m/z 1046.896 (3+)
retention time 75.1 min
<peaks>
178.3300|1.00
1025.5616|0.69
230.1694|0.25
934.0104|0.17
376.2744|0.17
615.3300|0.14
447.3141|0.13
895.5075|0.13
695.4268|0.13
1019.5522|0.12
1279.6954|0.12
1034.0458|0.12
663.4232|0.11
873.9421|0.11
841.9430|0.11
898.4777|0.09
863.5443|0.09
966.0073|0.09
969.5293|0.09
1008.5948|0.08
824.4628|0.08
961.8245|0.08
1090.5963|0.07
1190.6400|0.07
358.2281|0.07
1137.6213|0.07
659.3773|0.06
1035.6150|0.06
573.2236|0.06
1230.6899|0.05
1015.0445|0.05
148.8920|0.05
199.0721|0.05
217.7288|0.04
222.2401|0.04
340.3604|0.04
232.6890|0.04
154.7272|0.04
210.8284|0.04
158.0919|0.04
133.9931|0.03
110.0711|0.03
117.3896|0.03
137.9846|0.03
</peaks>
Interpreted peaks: y1 +K[+229.1629] at 376.27; y2 +A at 447.31; y4 +FT at 695.43; y5 +E at 824.46; y6 +A at 895.51; y7 +L at 1008.59; y8 +E at 1137.62; y10 +AA at 1279.70; b1 +[+229.1629]-Q at 358.23; b4 +AAD at 615.33; b11^2 at 873.94; b13^2 +LA at 966.01; y9-H2O at 1190.64; parent-CH4SO^3 at 1025.56; cleaved tag at 230.17
Best match: [+229.1629]-QAADQM[+15.9949]K[+229.1629]NQEQLAAELAEFTAK[+229.1629]
Match confidence: 0.99
Other candidates: none
Modifications: a TMT 6/10/11-plex tag on the N-terminus, oxidation on M6, a TMT 6/10/11-plex tag on K7 and a TMT 6/10/11-plex tag on K22; Calculated monoisotopic mass: 3137.6635 Da; Cleavages seen: 12 of 21; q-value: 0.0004; From protein: Radixin (RDX, P35241); Species: Homo sapiens; Observed mass: 3137.666 Da; Order not fixed by the main ion series: A2-D4, Q5-Q11, F19-T20

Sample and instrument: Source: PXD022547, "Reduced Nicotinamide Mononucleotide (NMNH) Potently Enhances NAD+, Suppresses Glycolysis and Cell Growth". Sample organism: Homo sapiens. Sample conditions: material: cultured cells. Digestion protease: trypsin. Acquisition: HCD on Orbitrap Fusion Lumos.